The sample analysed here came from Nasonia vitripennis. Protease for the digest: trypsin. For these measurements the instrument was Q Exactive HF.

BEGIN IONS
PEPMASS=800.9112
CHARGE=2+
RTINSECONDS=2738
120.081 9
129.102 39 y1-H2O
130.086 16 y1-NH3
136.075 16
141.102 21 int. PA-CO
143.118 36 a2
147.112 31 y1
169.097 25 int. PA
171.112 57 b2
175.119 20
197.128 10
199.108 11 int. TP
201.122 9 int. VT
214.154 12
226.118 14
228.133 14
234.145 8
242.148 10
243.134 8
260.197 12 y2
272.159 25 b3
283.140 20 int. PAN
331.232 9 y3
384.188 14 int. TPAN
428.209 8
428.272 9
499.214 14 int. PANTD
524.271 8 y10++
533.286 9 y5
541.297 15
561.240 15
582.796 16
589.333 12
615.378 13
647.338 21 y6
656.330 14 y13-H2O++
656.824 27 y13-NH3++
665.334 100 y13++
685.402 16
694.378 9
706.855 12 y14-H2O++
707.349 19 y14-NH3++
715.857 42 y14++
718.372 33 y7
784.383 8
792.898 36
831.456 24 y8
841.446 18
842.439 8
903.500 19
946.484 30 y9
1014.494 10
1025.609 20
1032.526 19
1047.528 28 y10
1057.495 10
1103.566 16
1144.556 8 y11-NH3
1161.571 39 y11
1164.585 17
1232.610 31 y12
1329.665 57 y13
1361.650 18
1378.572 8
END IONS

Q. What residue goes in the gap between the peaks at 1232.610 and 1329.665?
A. The observed gap, 97.055, agrees with the residue mass of proline (P), 97.053.

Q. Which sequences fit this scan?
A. AVTPANTDLANSDALK
Certainty: 0.99

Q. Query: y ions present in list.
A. y1, y2, y3, y5, y6, y7, y8, y9, y10, y11, y12, y13 and y14.